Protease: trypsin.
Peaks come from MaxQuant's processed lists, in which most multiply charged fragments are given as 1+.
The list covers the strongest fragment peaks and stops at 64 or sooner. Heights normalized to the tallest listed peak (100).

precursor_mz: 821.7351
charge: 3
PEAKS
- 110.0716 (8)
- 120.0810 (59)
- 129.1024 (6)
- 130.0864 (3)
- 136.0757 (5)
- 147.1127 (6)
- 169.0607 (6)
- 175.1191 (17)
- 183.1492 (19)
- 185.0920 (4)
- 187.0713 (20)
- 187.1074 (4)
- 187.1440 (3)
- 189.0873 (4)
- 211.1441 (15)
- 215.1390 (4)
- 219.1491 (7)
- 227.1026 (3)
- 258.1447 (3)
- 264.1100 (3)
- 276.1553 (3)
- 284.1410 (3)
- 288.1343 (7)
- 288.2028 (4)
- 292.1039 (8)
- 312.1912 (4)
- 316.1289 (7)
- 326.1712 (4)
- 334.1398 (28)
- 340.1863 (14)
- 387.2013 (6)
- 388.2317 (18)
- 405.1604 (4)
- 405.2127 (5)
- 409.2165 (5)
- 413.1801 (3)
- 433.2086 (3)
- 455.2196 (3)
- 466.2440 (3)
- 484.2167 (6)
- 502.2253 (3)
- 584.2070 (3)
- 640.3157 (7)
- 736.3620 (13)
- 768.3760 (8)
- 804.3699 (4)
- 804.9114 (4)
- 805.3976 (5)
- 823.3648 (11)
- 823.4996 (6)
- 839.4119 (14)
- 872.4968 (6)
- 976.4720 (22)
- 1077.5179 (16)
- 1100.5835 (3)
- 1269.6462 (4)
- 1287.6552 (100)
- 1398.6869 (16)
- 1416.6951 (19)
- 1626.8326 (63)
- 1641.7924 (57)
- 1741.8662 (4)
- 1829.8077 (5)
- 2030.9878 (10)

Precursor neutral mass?
In daltons, 2462.183, from (m/z − 1.00728) × 3.

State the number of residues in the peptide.
A total of 23 residues.

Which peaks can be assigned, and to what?
immonium H 110.07, immonium F 120.08, b2-18 169.06, y1 175.12, int. PI-28 183.15, b2 187.07, int. VS 187.11, int. LT-28 187.14, int. ST 189.09, int. PI 211.14, int. LT 215.14, int. EP 227.10, int. PLT 312.19, b3-18 316.13, int. DPI 326.17, b3 334.14, int. PIE 340.19, y4 388.23, int. STTD 405.16, a4 405.21, b4 433.21, b5-18 502.23, y6 640.32, y7 768.38, y15-18^2+ 804.91, y8 839.41, y9 976.47, y10 1077.52, y12-18 1269.65, y12 1287.66, y13-18 1398.69, y13 1416.70, y15 1626.83, y16 1741.87, y19 2030.99

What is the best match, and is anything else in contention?
EGFVSTTDPIEPLTHAQHDAAAR (firm)

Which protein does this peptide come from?
Dynein heavy chain, cytoplasmic (LOC118274050, A0A9R0EEP0, Spodoptera frugiperda), residues 3922 to 3944; number of other genes with the same peptide: 2.

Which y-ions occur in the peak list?
y1, y4, y6, y7, y8, y9, y10, y12, y13, y15, y16 and y19.

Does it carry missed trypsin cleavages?
It has none.

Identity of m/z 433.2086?
The signal at m/z 433.2086 is annotated b4: the first 4 residues (EGFV), charge 1+.